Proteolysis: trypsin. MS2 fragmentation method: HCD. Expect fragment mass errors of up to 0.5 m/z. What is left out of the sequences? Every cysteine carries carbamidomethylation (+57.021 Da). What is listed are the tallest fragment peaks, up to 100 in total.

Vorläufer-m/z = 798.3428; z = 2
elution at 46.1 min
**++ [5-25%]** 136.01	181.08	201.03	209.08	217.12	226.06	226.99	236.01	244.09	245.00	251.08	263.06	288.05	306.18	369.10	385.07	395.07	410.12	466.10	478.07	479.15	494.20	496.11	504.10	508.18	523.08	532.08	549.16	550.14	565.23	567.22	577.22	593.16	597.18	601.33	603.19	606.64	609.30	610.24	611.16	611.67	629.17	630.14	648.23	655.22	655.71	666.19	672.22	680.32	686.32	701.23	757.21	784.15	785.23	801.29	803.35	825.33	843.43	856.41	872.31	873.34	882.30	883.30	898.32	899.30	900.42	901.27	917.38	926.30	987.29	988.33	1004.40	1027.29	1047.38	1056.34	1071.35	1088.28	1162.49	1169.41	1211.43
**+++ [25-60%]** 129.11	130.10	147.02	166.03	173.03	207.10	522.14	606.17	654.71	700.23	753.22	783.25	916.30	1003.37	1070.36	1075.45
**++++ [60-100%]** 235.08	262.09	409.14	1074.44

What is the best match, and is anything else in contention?
(carb)-EDPHACYATVFDK
Estimated probability: 0.90

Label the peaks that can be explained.
147.02 (y1), 262.09 (y2), 409.14 (y3), 508.18 (y4), 609.30 (y5), 680.32 (y6), 843.43 (y7), 1003.37 (y8), 1074.44 (y9), 1211.43 (y10), 606.17 (y10(2+)), 654.71 (y11(2+)), 173.03 (b1), 288.05 (b2), 385.07 (b3), 522.14 (b4), 593.16 (b5), 753.22 (b6), 916.30 (b7), 987.29 (b8), 1088.28 (b9), 129.11 (y1-H2O), 244.09 (y2-H2O), 825.33 (y7-H2O), 1056.34 (y9-H2O), 597.18 (y10-H2O(2+)), 504.10 (b4-H2O), 898.32 (b7-H2O), 1070.36 (b9-H2O), 1169.41 (b10-H2O), 494.20 (a4), 565.23 (a5), 136.01 (imm(Y)), 410.12 (y3 iso1), 523.08 (b4 iso1), 610.24 (y5 iso1), 917.38 (b7 iso1), 1004.40 (y8 iso1), 1071.35 (b9-H2O iso1), 1075.45 (y9 iso1)

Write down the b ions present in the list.
b1, b2, b3, b4, b5, b6, b7, b8 and b9.

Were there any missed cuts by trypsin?
None were missed.

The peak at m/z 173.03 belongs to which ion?
That peak, m/z 173.03, is b1: the first residue (E), charge 1+.